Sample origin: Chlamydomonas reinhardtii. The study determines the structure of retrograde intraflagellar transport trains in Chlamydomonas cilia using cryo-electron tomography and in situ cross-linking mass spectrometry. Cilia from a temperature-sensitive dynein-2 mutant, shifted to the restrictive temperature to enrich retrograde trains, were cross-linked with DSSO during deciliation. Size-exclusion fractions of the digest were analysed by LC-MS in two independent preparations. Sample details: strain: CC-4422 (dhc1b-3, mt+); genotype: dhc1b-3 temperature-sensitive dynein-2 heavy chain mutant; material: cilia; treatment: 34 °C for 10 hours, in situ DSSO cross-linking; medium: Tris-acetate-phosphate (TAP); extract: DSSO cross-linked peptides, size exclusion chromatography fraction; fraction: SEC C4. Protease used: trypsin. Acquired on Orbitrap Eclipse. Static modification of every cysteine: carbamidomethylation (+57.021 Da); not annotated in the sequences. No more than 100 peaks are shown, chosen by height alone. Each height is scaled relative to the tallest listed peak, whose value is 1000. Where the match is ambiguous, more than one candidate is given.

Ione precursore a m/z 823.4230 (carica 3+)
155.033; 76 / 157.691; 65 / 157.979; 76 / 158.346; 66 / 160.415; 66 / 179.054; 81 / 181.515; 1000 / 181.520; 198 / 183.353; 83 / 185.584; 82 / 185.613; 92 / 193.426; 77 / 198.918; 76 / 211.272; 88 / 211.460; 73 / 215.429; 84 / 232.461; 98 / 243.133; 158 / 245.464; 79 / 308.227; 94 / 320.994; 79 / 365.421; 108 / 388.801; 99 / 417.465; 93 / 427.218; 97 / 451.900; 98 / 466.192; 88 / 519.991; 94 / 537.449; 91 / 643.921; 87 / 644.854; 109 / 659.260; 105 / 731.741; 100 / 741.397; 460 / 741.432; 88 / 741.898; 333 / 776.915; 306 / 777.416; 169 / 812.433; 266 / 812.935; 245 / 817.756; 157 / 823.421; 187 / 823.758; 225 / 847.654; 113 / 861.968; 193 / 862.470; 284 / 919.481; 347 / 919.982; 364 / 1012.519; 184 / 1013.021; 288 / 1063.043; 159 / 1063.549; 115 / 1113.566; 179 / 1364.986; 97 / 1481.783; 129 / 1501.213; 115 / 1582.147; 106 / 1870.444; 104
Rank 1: LETTWDVAAPLFGHTAQAAAIER 90%
Calculated monoisotopic mass: 2467.2496 Da | Mass error: -1.0 ppm | Share of listed intensity explained: 51% | Backbone bonds with an ion: 8 of 22 | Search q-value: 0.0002
Ion assignments: 741.397 [y14^2] | 919.982 [y18^2 13C] | 919.481 [y18^2] | 741.898 [y14^2 13C] | 776.915 [y15^2] | 1013.021 [y19^2 13C] | 862.470 [y17^2 13C] | 812.433 [y16^2] | 812.935 [y16^2 13C] | 823.758 [parent^3 13C] | 861.968 [y17^2] | 823.421 [parent^3] | 1012.519 [y19^2] | 1113.566 [y21^2] | 777.416 [y15^2 13C] | 1063.043 [y20^2] | 243.133 [b2] | 1481.783 [y14] | 1063.549 [y20^2 13C] | 427.218 [b4-H2O]